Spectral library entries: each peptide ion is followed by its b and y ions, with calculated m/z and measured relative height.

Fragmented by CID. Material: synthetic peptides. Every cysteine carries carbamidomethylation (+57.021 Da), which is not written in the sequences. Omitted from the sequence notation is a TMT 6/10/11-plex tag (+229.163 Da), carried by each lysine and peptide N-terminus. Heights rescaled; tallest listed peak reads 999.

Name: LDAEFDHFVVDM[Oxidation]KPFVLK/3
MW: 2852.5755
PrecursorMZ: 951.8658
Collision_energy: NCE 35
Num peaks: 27
376.276 222 y(1)
458.281 111 b(2)
489.360 111 y(2)
529.318 111 b(3)
588.428 55 y(3)
602.795 55 b(8)++
652.330 55 b(9)++
658.361 55 b(4)
668.925 333 y(7)++
726.438 55 y(8)++
759.377 111 b(11)++
775.973 111 y(9)++
805.429 55 b(5)
825.507 55 y(10)++
832.549 611 y(5)
899.041 166 y(11)++
920.456 999 b(6)
967.571 166 y(12)++
1011.524 222 b(13)++
1057.515 55 b(7)
1183.119 111 b(16)++
1189.807 55 y(6)
1198.658 166 y(16)++
1204.584 111 b(8)
1239.661 111 b(17)++
1303.652 111 b(9)
1517.747 278 b(11)

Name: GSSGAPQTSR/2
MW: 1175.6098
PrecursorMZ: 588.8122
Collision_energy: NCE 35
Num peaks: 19
175.119 113 y(1)
262.151 62 y(2)
287.192 103 b(1)
330.177 21 y(6)++
358.688 10 y(7)++
363.199 72 y(3)
374.224 196 b(2)
445.720 41 y(9)++
461.256 175 b(3)
491.257 31 y(4)
518.277 999 b(4)
659.347 82 y(6)
686.367 62 b(6)
716.369 258 y(7)
803.401 278 y(8)
814.426 453 b(7)
890.433 165 y(9)
915.473 237 b(8)
1002.505 330 b(9)

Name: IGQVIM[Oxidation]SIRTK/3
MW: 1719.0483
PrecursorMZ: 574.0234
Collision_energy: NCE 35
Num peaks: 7
376.276 500 y(1)
477.323 500 y(2)
547.334 999 y(7)++
627.403 500 b(4)
689.408 999 y(10)++
740.487 500 b(5)
746.509 500 y(4)

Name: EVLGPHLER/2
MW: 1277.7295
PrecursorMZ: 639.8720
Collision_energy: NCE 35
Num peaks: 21
277.656 10 y(4)++
304.162 90 y(2)
326.182 10 y(5)++
359.213 689 b(1)
411.235 20 y(7)++
417.246 470 y(3)
431.753 999 b(6)++
458.281 649 b(2)
488.295 270 b(7)++
552.816 959 b(8)++
554.305 110 y(4)
571.365 649 b(3)
628.387 500 b(4)
651.357 280 y(5)
708.379 849 y(6)
725.440 100 b(5)
821.463 679 y(7)
862.498 330 b(6)
920.531 779 y(8)
975.582 170 b(7)
1104.625 869 b(8)

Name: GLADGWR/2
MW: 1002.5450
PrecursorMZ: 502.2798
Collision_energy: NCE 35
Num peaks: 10
175.119 50 y(1)
287.192 20 b(1)
400.276 40 b(2)
418.220 929 y(3)
471.313 60 b(3)
533.247 10 y(4)
586.340 999 b(4)
604.284 30 y(5)
643.361 110 b(5)
829.441 90 b(6)

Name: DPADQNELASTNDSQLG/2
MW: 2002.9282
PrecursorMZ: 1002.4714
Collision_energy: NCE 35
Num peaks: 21
345.197 64 b(1)
513.287 64 b(3)
628.314 113 b(4)
633.284 129 y(6)
734.332 97 y(7)
756.373 81 b(5)
821.364 516 y(8)
870.415 209 b(6)
892.401 258 y(9)
1112.542 467 b(8)
1134.527 32 y(11)
1183.579 999 b(9)
1248.570 32 y(12)
1270.611 177 b(10)
1371.659 113 b(11)
1376.629 16 y(13)
1485.702 32 b(12)
1491.656 32 y(14)
1600.729 16 b(13)
1659.746 48 y(16)
1687.761 16 b(14)

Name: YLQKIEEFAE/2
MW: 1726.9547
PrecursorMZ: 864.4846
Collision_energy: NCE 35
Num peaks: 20
393.234 50 b(1)
506.318 90 b(2)
547.800 20 y(7)++
552.863 150 b(5)++
611.829 20 y(8)++
617.384 350 b(6)++
624.251 10 y(5)
634.376 80 b(3)
668.372 110 y(9)++
681.905 559 b(7)++
737.335 30 y(6)
755.440 999 b(8)++
790.958 849 b(9)++
991.634 70 b(4)
1094.593 60 y(7)
1104.718 60 b(5)
1222.652 90 y(8)
1233.761 20 b(6)
1335.736 100 y(9)
1362.803 40 b(7)

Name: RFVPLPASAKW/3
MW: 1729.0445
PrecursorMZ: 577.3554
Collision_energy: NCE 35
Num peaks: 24
193.639 38 b(1)++
205.097 19 y(1)
267.173 38 b(2)++
317.200 115 y(3)++
365.234 480 b(4)++
386.271 38 b(1)
421.776 999 b(5)++
444.761 634 y(6)++
470.303 615 b(6)++
505.821 864 b(7)++
533.340 38 b(2)
549.829 346 y(8)++
562.355 634 y(2)
584.856 96 b(9)++
632.408 134 b(3)
633.392 346 y(3)
720.424 711 y(4)
729.461 38 b(4)
763.485 134 b(10)++
791.461 327 y(5)
842.545 787 b(5)
888.514 615 y(6)
1010.635 58 b(7)
1098.651 38 y(8)

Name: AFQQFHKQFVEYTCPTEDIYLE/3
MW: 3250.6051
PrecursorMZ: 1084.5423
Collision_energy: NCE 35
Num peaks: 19
673.393 200 b(7)++
704.393 50 b(4)
737.422 200 b(8)++
810.956 300 b(9)++
851.461 100 b(5)
860.490 600 b(10)++
925.012 500 b(11)++
979.462 250 y(8)
988.520 700 b(6)
1006.543 650 b(12)++
1057.067 350 b(13)++
1137.083 500 b(14)++
1139.493 100 y(9)
1236.133 150 b(16)++
1300.654 200 b(17)++
1358.167 949 b(18)++
1403.604 50 y(11)
1414.710 999 b(19)++
1496.241 450 b(20)++